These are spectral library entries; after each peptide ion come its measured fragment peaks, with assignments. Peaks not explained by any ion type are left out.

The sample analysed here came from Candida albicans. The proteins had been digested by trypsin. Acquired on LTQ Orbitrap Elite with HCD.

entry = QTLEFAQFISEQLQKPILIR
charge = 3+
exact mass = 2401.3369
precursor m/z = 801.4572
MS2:
mz:101.072 int:395 [a1]
mz:102.056 int:232 [E immonium]
mz:120.082 int:999 [F immonium]
mz:175.120 int:366 [y1]
mz:200.104 int:173 [int. AQ]
mz:201.125 int:159 [int. IS]
mz:202.119 int:148 [a2]
mz:211.145 int:144 [int. PI]
mz:212.105 int:319 [b2-18]
mz:215.140 int:153 [int. TL]
mz:230.115 int:210 [b2]
mz:243.135 int:350 [int. LE]
mz:326.173 int:166 [b3-17]
mz:347.173 int:222 [int. FAQ]
mz:454.229 int:151 [b4-18]
mz:455.217 int:166 [b4-17]
mz:611.427 int:661 [y5]
mz:739.521 int:218 [y6]
mz:792.988 int:158 [y13^2]
mz:867.585 int:324 [y7]
mz:980.670 int:210 [y8]
mz:1108.723 int:158 [y9]
mz:1324.800 int:362 [y11]
mz:1437.889 int:133 [y12]
mz:1438.893 int:138 [y12+i]
Estimated probability: 99%

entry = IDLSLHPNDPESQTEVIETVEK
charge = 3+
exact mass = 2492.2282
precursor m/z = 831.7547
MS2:
mz:101.072 int:334 [Q immonium]
mz:110.072 int:999 [H immonium]
mz:129.103 int:407 [y1-18]
mz:147.114 int:267 [y1]
mz:201.124 int:276 [a2]
mz:229.119 int:316 [b2]
mz:258.146 int:157 [y2-18]
mz:476.276 int:203 [y4]
mz:605.319 int:239 [y5]
mz:679.385 int:191 [b6]
mz:718.407 int:338 [y6]
mz:817.475 int:320 [y7]
mz:946.515 int:290 [y8]
mz:1005.506 int:307 [b9]
mz:1047.557 int:352 [y9]
mz:1231.603 int:193 [b11]
Estimated probability: 99%

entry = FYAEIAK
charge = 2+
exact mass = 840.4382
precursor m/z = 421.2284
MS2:
mz:102.056 int:57 [E immonium]
mz:120.082 int:999 [F immonium]
mz:129.103 int:237 [y1-18]
mz:130.087 int:126 [y1-17]
mz:136.077 int:516 [Y immonium]
mz:147.114 int:192 [y1]
mz:201.088 int:92 [int. AE]
mz:201.124 int:56 [y2-17]
mz:207.114 int:48 [int. YA-28]
mz:218.151 int:153 [y2]
mz:235.108 int:52 [int. YA]
mz:283.146 int:151 [a2]
mz:314.173 int:59 [int. AEI]
mz:331.236 int:72 [y3]
mz:364.152 int:80 [int. YAE]
mz:531.317 int:136 [y5]
mz:694.381 int:59 [y6]
Estimated probability: 99%

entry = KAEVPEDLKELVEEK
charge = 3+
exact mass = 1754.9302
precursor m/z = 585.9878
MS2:
mz:102.056 int:89 [E immonium]
mz:129.103 int:999 [y1-18]
mz:130.087 int:230 [y1-17]
mz:147.114 int:338 [y1]
mz:183.114 int:91 [b2-17]
mz:258.147 int:171 [y2-18]
mz:276.157 int:172 [y2]
mz:342.131 int:174 [int. PED]
mz:387.191 int:105 [y3-18]
mz:400.258 int:70 [a4]
mz:405.199 int:75 [y3]
mz:428.254 int:168 [b4]
mz:437.751 int:86 [y7^2]
mz:494.297 int:121 [y8^2]
mz:504.268 int:84 [y4]
mz:617.356 int:107 [y5]
mz:664.855 int:285 [y11^2]
mz:728.384 int:76 [y6-18]
mz:746.397 int:231 [y6]
mz:769.381 int:118 [b7]
mz:874.489 int:85 [y7]
mz:882.459 int:72 [b8]
mz:1328.697 int:86 [y11]
Estimated probability: 99%

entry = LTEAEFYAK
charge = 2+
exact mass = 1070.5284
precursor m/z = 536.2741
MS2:
mz:102.056 int:273 [E immonium]
mz:120.082 int:561 [F immonium]
mz:129.103 int:999 [y1-18]
mz:130.087 int:316 [y1-17]
mz:136.077 int:898 [Y immonium]
mz:147.114 int:593 [y1]
mz:187.145 int:582 [a2]
mz:197.130 int:353 [b2-18]
mz:200.140 int:174 [y2-18]
mz:201.124 int:280 [y2-17]
mz:215.140 int:342 [b2]
mz:218.151 int:173 [y2]
mz:381.215 int:168 [y3]
mz:528.283 int:143 [y4]
mz:728.365 int:198 [y6]
mz:857.408 int:167 [y7]
Estimated probability: 99%